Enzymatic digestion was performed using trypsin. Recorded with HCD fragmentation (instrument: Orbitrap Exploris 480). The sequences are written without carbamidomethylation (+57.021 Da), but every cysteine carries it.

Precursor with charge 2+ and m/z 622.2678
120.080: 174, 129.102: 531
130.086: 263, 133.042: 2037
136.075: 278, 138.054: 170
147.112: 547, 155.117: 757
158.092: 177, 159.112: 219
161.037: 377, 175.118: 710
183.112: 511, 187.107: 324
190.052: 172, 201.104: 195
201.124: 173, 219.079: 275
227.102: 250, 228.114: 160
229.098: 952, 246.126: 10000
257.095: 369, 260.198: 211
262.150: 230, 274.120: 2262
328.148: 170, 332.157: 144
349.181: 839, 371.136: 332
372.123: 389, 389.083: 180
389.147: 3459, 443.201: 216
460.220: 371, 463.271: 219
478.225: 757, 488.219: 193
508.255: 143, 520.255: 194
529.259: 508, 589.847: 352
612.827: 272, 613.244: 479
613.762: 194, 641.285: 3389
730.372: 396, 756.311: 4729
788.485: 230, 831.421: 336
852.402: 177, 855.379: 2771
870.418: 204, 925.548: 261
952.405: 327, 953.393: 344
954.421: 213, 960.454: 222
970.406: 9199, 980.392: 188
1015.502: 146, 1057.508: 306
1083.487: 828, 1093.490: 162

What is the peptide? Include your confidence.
{"CLDVDYESSR": 0.99}

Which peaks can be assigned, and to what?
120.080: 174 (n/a), 129.102: 531 (n/a)
130.086: 263 (n/a), 133.042: 2037 (a1)
136.075: 278 (Imm-Y), 138.054: 170 (n/a)
147.112: 547 (n/a), 155.117: 757 (n/a)
158.092: 177 (y1-NH3), 159.112: 219 (n/a)
161.037: 377 (n/a), 175.118: 710 (y1)
183.112: 511 (n/a), 187.107: 324 (n/a)
190.052: 172 (n/a), 201.104: 195 (n/a)
201.124: 173 (n/a), 219.079: 275 (n/a)
227.102: 250 (n/a), 228.114: 160 (n/a)
229.098: 952 (n/a), 246.126: 10000 (a2)
257.095: 369 (n/a), 260.198: 211 (n/a)
262.150: 230 (y2), 274.120: 2262 (b2)
328.148: 170 (n/a), 332.157: 144 (y3-NH3)
349.181: 839 (y3), 371.136: 332 (b3-H2O)
372.123: 389 (n/a), 389.083: 180 (n/a)
389.147: 3459 (b3), 443.201: 216 (n/a)
460.220: 371 (a4), 463.271: 219 (n/a)
478.225: 757 (y4), 488.219: 193 (b4)
508.255: 143 (n/a), 520.255: 194 (n/a)
529.259: 508 (n/a), 589.847: 352 (n/a)
612.827: 272 (n/a), 613.244: 479 (n/a)
613.762: 194 (n/a), 641.285: 3389 (y5)
730.372: 396 (n/a), 756.311: 4729 (y6)
788.485: 230 (n/a), 831.421: 336 (n/a)
852.402: 177 (n/a), 855.379: 2771 (y7)
870.418: 204 (n/a), 925.548: 261 (n/a)
952.405: 327 (n/a), 953.393: 344 (n/a)
954.421: 213 (n/a), 960.454: 222 (n/a)
970.406: 9199 (y8), 980.392: 188 (n/a)
1015.502: 146 (n/a), 1057.508: 306 (n/a)
1083.487: 828 (y9), 1093.490: 162 (n/a)

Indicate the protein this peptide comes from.
Ubiquitin carboxyl-terminal hydrolase 7 (math-33, Q7JKC3), residues 313 to 322.

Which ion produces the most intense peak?
You are looking at a2 at m/z 246.126, which corresponds to the first 2 residues (CL), charge 1+, minus CO.